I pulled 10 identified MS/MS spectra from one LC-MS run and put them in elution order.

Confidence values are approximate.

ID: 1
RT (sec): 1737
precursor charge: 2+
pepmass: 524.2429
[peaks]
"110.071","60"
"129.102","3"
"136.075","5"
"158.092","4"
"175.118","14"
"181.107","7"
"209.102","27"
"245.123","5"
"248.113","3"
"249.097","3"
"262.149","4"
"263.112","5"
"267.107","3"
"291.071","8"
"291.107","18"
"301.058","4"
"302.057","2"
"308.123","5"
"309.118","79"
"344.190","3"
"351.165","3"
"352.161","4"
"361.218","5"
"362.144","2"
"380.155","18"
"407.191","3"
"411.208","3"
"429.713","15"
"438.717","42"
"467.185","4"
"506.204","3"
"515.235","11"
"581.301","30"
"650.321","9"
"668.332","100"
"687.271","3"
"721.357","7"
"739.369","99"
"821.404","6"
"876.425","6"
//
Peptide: (+42.01)-EHASGYVSR (secure)
Modifications: acetylation on the N-terminus
Calculated monoisotopic mass: 1046.4781 Da
Measured neutral mass: 1046.471 Da
Identified fragments:
110.071	immonium H
136.075	immonium Y
158.092	y1-NH3
175.118	y1
181.107	internal HA-CO
209.102	internal HA
245.123	y2-NH3
262.149	y2
291.107	b2-H2O
308.123	internal SGY
309.118	b2
344.190	y3-NH3
352.161	a3
361.218	y3
362.144	b3-H2O
380.155	b3
407.191	internal SGYV
429.713	y8-H2O²⁺
438.717	y8²⁺
467.185	b4
515.235	precursor-H2O²⁺
581.301	y5
650.321	y6-H2O
668.332	y6
687.271	b6
721.357	y7-H2O
739.369	y7
876.425	y8

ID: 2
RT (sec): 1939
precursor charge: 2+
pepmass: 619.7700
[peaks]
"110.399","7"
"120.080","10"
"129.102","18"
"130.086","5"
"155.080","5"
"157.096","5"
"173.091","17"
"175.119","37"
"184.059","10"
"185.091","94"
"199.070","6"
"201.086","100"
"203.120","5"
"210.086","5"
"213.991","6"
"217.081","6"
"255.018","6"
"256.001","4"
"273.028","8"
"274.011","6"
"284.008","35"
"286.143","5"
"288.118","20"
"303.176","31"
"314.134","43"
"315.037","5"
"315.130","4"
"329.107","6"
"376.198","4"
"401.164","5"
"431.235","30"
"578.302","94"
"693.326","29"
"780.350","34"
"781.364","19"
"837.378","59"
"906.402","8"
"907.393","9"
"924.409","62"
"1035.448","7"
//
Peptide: (+43.01)-AAESGSDFQQR (secure)
Modifications: carbamylation on the N-terminus
Calculated monoisotopic mass: 1237.5323 Da
Measured neutral mass: 1237.525 Da
Identified fragments:
120.080	immonium F
173.091	internal AE-CO
175.119	y1
199.070	internal ES-H2O
201.086	internal AE
217.081	internal ES
288.118	internal AES
303.176	y2
315.130	b3
431.235	y3
578.302	y4
693.326	y5
780.350	y6
837.378	y7
906.402	y8-H2O
907.393	y8-NH3
924.409	y8
1035.448	y9-H2O

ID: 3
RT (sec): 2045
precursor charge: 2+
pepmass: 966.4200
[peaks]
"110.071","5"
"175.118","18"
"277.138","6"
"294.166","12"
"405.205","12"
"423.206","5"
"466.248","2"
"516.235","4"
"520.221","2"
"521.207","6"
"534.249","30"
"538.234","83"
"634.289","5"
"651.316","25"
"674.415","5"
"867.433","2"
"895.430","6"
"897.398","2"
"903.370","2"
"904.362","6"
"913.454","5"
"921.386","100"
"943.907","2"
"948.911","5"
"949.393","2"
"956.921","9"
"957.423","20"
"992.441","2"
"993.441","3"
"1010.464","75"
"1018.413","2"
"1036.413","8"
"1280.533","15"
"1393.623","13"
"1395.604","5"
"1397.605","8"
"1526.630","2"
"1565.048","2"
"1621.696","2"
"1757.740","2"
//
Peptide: HREDIPFDGTNDETER as its M+1 isotope (probable)
Modifications: none
Calculated monoisotopic mass: 1929.8453 Da
Measured neutral mass: 1930.825 Da (M+1 peak)
Identified fragments:
110.071	immonium H
175.118	y1
277.138	b2-NH3
294.166	b2
405.205	y3
423.206	b3
516.235	y4-H2O
520.221	b4-H2O
521.207	b4-NH3
534.249	y4
538.234	b4
634.289	b5-NH3
651.316	b5
895.430	b7
897.398	y15²⁺
903.370	y8-H2O
904.362	y8-NH3
921.386	y8
956.921	precursor-H2O²⁺
957.423	precursor-H2O²⁺+i
993.441	b8-NH3
1010.464	b8
1036.413	y9
1280.533	y11
1393.623	y12
1397.605	b12
1526.630	b13

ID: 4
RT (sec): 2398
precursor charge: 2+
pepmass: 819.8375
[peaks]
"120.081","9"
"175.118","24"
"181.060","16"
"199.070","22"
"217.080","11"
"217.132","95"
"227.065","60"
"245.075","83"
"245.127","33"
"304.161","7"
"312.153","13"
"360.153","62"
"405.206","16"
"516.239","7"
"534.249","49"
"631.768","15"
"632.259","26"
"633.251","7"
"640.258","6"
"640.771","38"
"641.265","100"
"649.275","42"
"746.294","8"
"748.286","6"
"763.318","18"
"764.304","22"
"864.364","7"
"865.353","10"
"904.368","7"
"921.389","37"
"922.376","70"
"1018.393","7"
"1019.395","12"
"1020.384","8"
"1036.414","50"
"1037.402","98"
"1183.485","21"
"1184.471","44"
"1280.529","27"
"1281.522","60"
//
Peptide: EDIPFDGTN(+0.98)DETER (secure)
Modifications: deamidation on N9
Calculated monoisotopic mass: 1637.6693 Da
Measured neutral mass: 1637.660 Da
Identified fragments:
120.081	immonium F
175.118	y1
217.080	a2
217.132	internal PF-CO
227.065	b2-H2O
245.075	b2
245.127	internal PF
304.161	y2
360.153	internal PFD
405.206	y3
516.239	y4-H2O
534.249	y4
632.259	y5-NH3
633.251	internal PFDGTN(+0.98)
641.265	y11²⁺
649.275	y5
746.294	y6-H2O
764.304	y6
865.353	y7
904.368	y8-H2O
922.376	y8
1019.395	y9-H2O
1020.384	y9-NH3
1037.402	y9
1184.471	y10
1281.522	y11

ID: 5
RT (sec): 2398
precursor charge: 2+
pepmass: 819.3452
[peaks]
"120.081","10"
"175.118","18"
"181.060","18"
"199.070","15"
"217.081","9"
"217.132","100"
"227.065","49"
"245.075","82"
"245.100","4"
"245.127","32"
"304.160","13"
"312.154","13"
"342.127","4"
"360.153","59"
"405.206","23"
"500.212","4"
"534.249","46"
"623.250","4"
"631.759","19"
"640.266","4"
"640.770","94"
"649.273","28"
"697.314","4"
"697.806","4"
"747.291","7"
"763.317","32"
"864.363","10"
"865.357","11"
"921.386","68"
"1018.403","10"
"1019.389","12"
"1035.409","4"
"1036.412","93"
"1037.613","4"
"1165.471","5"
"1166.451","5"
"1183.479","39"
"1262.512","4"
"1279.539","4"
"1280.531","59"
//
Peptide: EDIPFDGTNDETER (secure)
Modifications: none
Calculated monoisotopic mass: 1636.6853 Da
Measured neutral mass: 1636.676 Da
Identified fragments:
120.081	immonium F
175.118	y1
217.081	a2
217.132	internal PF-CO
227.065	b2-H2O
245.075	b2
245.127	internal PF
304.160	y2
360.153	internal PFD
405.206	y3
534.249	y4
631.759	y11-H2O²⁺
640.770	y11²⁺
649.273	y5
697.314	y12²⁺
763.317	y6
864.363	y7
921.386	y8
1018.403	y9-H2O
1019.389	y9-NH3
1036.412	y9
1165.471	y10-H2O
1166.451	y10-NH3
1183.479	y10
1262.512	y11-H2O
1280.531	y11

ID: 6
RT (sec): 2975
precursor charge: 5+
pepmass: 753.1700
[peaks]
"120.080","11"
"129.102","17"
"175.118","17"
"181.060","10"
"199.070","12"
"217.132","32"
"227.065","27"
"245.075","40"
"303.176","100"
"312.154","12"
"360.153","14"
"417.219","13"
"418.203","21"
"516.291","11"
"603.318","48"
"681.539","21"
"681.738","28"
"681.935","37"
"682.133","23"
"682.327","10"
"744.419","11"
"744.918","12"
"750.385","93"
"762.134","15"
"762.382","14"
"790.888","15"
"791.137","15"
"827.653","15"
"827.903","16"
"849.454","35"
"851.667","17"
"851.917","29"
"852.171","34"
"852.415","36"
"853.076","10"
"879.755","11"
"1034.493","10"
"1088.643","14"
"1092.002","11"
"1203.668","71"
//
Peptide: EDIPFDGTNDETERQRKFSIFEEKVFSVNGAR as its M+1 isotope (probable)
Modifications: none
Calculated monoisotopic mass: 3759.8129 Da
Measured neutral mass: 3760.814 Da (M+1 peak)
Identified fragments:
120.080	immonium F
175.118	y1
227.065	b2-H2O
245.075	b2
303.176	y3
360.153	internal PFD
417.219	y4
516.291	y5
603.318	y6
681.539	y29⁵⁺
681.738	y29⁵⁺+i
681.935	y29⁵⁺+2i
682.133	y29⁵⁺+3i
750.385	y7
849.454	y8

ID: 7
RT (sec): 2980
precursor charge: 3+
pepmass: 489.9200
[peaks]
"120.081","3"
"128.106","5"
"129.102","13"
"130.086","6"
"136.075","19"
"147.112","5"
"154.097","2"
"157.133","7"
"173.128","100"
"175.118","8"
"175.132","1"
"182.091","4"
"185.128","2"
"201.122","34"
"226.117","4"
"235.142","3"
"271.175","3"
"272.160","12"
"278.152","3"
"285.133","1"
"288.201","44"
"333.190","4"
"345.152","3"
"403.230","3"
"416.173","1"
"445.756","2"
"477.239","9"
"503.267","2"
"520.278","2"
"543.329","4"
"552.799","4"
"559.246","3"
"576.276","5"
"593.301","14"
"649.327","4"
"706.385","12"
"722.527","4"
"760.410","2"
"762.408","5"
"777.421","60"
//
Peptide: QAYVDKLEELMK as its M+1 isotope (probable)
Modifications: none
Calculated monoisotopic mass: 1465.7487 Da
Measured neutral mass: 1466.738 Da (M+1 peak)
Identified fragments:
129.102	y1-H2O
130.086	y1-NH3
136.075	immonium Y
147.112	y1
182.091	b2-H2O
278.152	y2
345.152	b3-H2O
445.756	y7²⁺
503.267	y8²⁺
520.278	y4
552.799	y9²⁺
559.246	b5-H2O
649.327	y5
762.408	y6

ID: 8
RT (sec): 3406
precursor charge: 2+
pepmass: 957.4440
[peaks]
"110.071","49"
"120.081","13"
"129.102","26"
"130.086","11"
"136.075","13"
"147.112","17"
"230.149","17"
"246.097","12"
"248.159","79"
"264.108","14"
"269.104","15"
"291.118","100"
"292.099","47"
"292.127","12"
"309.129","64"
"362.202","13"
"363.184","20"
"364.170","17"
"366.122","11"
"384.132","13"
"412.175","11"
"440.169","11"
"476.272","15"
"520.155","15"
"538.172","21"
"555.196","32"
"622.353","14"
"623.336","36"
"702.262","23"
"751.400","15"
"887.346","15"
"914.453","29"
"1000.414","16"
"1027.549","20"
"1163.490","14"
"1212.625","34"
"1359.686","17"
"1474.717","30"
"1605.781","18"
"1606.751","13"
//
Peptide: GNHMDFGQLYQFLN(+0.98)TK (secure)
Modifications: deamidation on N14
Calculated monoisotopic mass: 1912.8778 Da
Measured neutral mass: 1912.873 Da
Identified fragments:
110.071	immonium H
120.081	immonium F
129.102	y1-H2O
130.086	y1-NH3
136.075	immonium Y
147.112	y1
230.149	y2-H2O
248.159	y2
269.104	internal HM
291.118	b3-H2O
292.099	b3-NH3
292.127	internal YQ
309.129	b3
363.184	y3
384.132	internal HMD
412.175	a4
440.169	b4
476.272	y4
538.172	b5-NH3
555.196	b5
623.336	y5
702.262	b6
751.400	y6
887.346	b8
914.453	y7
1000.414	b9
1027.549	y8
1163.490	b10
1212.625	y10
1359.686	y11
1474.717	y12
1605.781	y13

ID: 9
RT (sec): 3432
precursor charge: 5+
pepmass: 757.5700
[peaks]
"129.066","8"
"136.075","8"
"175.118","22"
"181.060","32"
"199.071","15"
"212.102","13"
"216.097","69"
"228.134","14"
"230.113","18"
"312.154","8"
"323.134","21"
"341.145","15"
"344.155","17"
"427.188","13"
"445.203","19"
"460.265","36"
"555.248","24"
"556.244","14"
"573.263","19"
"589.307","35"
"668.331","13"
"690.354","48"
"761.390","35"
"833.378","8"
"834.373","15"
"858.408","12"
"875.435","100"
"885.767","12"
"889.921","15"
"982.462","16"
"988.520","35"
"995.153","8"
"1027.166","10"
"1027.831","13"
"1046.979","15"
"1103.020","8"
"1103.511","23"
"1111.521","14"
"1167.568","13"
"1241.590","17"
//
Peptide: SQQTQLNTDLTAFLQKHC(+57.02)HGDVC(+57.02)ILNATEWVR (probable)
Modifications: carbamidomethylation on C18 and carbamidomethylation on C23
Calculated monoisotopic mass: 3782.8257 Da
Measured neutral mass: 3782.814 Da
Identified fragments:
175.118	y1
199.071	b2-NH3
212.102	internal QT-H2O
216.097	b2
228.134	internal LN
230.113	internal QT
344.155	b3
427.188	b4-H2O
445.203	b4
460.265	y3
555.248	b5-H2O
573.263	b5
589.307	y4
668.331	b6-H2O
690.354	y5
761.390	y6
858.408	y7-NH3
875.435	y7
885.767	y22³⁺
988.520	y8
1103.020	y18-H2O²⁺
1103.511	y18-NH3²⁺

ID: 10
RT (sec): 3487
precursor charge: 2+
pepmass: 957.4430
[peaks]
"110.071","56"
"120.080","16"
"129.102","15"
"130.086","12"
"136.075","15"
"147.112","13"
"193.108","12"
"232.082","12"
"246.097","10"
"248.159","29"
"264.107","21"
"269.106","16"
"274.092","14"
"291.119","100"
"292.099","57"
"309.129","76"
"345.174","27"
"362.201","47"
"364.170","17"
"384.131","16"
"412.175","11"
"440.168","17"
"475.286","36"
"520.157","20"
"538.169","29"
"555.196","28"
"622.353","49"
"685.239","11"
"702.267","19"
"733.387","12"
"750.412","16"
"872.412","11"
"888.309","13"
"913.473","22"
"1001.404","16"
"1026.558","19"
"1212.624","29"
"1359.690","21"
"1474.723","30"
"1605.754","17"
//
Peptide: GNHMDFGQ(+0.98)LYQFLNTK (secure)
Modifications: deamidation on Q8
Calculated monoisotopic mass: 1912.8778 Da
Measured neutral mass: 1912.871 Da
Identified fragments:
110.071	immonium H
120.080	immonium F
129.102	y1-H2O
130.086	y1-NH3
136.075	immonium Y
147.112	y1
248.159	y2
269.106	internal HM
291.119	b3-H2O
292.099	b3-NH3
309.129	b3
345.174	y3-NH3
362.201	y3
384.131	internal HMD
412.175	a4
440.168	b4
475.286	y4
538.169	b5-NH3
555.196	b5
622.353	y5
685.239	b6-NH3
702.267	b6
733.387	y6-NH3
750.412	y6
913.473	y7
1001.404	b9
1026.558	y8
1212.624	y10
1359.690	y11
1474.723	y12
1605.754	y13

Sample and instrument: The material is from Homo sapiens. Proteins were cut into peptides with trypsin. Frag. method: HCD.